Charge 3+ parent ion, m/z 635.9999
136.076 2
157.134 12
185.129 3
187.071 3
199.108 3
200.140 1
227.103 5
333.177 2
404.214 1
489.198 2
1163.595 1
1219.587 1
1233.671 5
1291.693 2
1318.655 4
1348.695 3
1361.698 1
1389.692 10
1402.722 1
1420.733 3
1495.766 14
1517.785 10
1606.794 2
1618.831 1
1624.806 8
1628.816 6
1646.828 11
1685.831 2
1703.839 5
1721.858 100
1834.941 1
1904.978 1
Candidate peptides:
#1 ALPEFDGKRFQNVAKEG, near certain
PTMs: none | Elemental formula: C85H132N24O26 | Matched intensity: 75% | Bond coverage: 8 of 16 | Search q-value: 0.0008 | Precursor neutral mass: 1904.978 Da | Residues whose order the peaks leave open: G7-V13, K15-G17
Assigned peaks:
  1721.86 y15
  1495.77 y13
  157.13 a2
  1624.81 y14
  1703.84 y15-H2O
  1233.67 y11
  227.10 internal-PE
  187.07 y2-H2O
  185.13 b2
  199.11 internal-PE-CO
  1348.70 y12
  489.20 internal-PEFD
  333.18 y3
  1606.79 y14-H2O
  404.21 y4
  200.14 internal-AK
  1834.94 y16

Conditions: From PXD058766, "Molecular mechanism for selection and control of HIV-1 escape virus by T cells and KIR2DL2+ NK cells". The study's record names Homo sapiens and Human immunodeficiency virus 1. The study examines how HLA-C*12:02-restricted CD8+ T cells select an HIV-1 Pol escape mutant (PolV472A) and how KIR2DL2+ NK cells recognise cells infected with it. HLA class I immunopeptidomes were profiled from CD4.221-C*12:02 cells infected with wild-type NL4-3 or the PolV472A mutant virus, each sample split into odd and even HPLC fraction pools. HLA class I-peptide complexes immunoprecipitated with W6/32 from infected cells, acid-eluted, RP-HPLC pre-fractionated into odd/even pools; nanoLC C18 60 min gradient, Q Exactive HF-X DDA, HCD. Experimental condition: strain: CD4.221-C*12:02; material: B lymphoblastoid cells; treatment: HIV-1 NL4-3 PolV472A infection; genotype: virus Pol V472A mutant; time: 3 days post infection; extract: HLA class I peptides (W6/32 immunoprecipitation); fraction: odd fraction pool. The peptides were analyzed without enzymatic digestion.